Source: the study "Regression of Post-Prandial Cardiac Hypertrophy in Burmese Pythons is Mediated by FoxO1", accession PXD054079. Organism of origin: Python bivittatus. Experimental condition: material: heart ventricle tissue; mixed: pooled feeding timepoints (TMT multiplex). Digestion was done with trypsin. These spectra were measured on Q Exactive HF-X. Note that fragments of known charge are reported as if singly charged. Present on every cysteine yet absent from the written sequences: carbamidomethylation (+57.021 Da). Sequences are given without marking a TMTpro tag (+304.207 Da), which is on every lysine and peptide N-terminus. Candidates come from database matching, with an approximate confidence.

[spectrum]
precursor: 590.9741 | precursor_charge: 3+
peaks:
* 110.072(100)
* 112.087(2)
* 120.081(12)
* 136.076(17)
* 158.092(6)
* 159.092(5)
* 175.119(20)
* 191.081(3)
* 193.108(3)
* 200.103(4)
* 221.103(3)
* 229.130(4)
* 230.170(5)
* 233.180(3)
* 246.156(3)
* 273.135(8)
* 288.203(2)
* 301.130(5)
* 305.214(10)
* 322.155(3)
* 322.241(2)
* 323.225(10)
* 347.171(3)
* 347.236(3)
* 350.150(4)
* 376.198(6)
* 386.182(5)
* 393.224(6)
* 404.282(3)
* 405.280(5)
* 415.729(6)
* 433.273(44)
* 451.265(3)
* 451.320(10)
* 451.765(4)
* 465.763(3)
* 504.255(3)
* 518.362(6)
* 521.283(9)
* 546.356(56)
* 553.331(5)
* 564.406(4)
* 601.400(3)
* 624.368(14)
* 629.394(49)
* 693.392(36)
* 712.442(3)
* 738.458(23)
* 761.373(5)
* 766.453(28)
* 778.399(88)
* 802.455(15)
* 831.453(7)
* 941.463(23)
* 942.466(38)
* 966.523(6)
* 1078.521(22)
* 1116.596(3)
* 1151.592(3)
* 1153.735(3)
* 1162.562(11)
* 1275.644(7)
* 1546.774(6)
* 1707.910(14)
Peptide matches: {"QLM[Oxidation]HYWAQFAR": "confident, 99%"}
PTMs: oxidation on M3
Elemental formula: C76[13C]7H120N20[15N]2O19S
Calculated mass: 1769.8996 Da
Precursor error: +0.5 ppm
Share of listed intensity explained: 74%
Bonds covered: 9 of 10
Protein: Carboxylic ester hydrolase (LOC103053034, A0A9F2RCQ7)
Observed mass: 1769.900 Da
Order not fixed by the main ion series: W6-A7
Peak assignments: 110.072 -> immonium H; 112.087 -> immonium R-NH3; 120.081 -> immonium F; 136.076 -> immonium Y; 158.092 -> y1-NH3; 159.092 -> immonium W; 175.119 -> y1; 200.103 -> internal AQ; 229.130 -> y2-NH3; 246.156 -> y2; 273.135 -> internal HY-CO; 301.130 -> internal HY; 305.214 -> tag ion; 322.155 -> internal YW-CO; 347.171 -> internal AQF; 350.150 -> internal YW; 376.198 -> y3-NH3; 386.182 -> internal WAQ; 393.224 -> y3; 405.280 -> a1; 415.729 -> b4++; 433.273 -> b1; 504.255 -> y4-NH3; 518.362 -> a2; 521.283 -> y4; 546.356 -> b2; 629.394 -> b3-CH4SO; 693.392 -> b3; 761.373 -> y6-NH3; 766.453 -> b4-CH4SO; 778.399 -> y6; 941.463 -> y7; 1078.521 -> y8; 1162.562 -> b6-NH3